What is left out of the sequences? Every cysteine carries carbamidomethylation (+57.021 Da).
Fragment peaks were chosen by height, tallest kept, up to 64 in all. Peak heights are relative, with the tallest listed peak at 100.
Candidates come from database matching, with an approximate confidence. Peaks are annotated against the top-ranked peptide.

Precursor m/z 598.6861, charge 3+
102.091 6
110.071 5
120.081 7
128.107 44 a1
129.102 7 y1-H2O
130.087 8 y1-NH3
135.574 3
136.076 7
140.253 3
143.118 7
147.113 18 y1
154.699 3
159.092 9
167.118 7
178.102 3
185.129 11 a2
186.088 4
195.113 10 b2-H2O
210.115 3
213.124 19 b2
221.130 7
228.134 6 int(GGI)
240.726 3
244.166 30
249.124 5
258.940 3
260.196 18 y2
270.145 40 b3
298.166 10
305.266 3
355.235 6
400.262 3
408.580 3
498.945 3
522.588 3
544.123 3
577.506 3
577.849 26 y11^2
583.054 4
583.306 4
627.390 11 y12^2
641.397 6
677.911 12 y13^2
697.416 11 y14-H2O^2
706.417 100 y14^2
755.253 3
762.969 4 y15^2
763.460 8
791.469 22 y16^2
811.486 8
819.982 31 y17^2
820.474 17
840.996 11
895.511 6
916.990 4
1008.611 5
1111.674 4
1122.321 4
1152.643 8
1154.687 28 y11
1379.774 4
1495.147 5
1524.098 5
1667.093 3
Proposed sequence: (+42.01)-IGGIGTVPVGRVETGVLK - 99%
Bond coverage: 9 of 17; Order not fixed by the main ion series: P8-V16

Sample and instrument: Organism: Homo sapiens. Cleaved with trypsin. Tandem mass spectra were obtained by HCD.